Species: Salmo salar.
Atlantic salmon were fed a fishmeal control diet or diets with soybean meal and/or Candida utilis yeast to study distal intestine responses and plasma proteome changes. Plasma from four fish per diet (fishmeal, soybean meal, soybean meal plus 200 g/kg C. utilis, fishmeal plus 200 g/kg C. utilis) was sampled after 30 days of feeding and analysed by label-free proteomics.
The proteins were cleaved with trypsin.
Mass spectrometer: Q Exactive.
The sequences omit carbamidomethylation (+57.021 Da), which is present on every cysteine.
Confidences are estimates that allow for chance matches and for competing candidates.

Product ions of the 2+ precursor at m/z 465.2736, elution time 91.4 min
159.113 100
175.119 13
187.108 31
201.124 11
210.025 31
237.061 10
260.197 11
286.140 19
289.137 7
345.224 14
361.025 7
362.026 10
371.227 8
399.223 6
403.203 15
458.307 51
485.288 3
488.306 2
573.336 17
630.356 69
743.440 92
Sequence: SVLGDILGR
Match confidence: 0.99
Mods: none
Chemical formula: C40H72N12O13
Monoisotopic mass: 928.5342 Da
Mass error: -1.6 ppm
Cleavages seen: 6 of 8
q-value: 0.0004
Stretches of unproven order: S1-V2, L7-G8
Peak labels:
159.113 → a2
743.440 → y7
630.356 → y6
458.307 → y4
187.108 → b2
286.140 → LGD internal
573.336 → y5
345.224 → y3
175.119 → y1
399.223 → LGDI internal